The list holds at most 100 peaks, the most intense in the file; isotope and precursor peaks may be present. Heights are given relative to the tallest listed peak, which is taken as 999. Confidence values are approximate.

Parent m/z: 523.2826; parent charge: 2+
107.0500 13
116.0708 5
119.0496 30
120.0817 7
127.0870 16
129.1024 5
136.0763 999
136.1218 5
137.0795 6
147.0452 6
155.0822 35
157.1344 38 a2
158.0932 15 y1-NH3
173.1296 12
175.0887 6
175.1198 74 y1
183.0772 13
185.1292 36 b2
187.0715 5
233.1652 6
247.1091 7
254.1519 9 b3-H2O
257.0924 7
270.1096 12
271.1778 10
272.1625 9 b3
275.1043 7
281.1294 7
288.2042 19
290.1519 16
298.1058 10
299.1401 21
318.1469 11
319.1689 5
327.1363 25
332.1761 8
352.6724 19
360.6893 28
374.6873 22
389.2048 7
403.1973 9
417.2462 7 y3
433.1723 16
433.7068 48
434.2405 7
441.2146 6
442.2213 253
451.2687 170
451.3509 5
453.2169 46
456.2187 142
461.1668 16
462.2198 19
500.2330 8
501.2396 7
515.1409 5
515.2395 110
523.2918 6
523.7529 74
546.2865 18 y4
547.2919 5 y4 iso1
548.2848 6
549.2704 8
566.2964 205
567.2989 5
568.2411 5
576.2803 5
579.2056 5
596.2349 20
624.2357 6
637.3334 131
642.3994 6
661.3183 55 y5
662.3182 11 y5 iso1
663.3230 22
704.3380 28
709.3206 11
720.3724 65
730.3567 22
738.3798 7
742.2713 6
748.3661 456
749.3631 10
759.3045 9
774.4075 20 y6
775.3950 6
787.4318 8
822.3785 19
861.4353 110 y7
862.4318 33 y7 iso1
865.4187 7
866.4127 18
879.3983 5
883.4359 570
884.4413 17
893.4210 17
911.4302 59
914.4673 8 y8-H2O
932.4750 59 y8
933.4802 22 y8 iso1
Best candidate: IASIDELER (prob. 90%)
Modifications: none; Formula: C44H76N12O17; Calculated monoisotopic mass: 1044.5451 Da; Precursor error: +5.3 ppm; Protein match: DNA mismatch repair protein MutL (mutL, A0A4P6HQ66)

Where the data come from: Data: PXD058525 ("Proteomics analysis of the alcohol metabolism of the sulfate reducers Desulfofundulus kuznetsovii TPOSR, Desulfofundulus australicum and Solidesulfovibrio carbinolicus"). Sample details: material: cells; genotype: wild type; treatment: electron donor: ethanol; dose: 20 mM; medium: sulfate basal medium with cobalt and vitamin B12; time: mid-exponential phase. The digest was prepared with trypsin. MS instrument: Orbitrap Exploris 480 | fragmentation: HCD.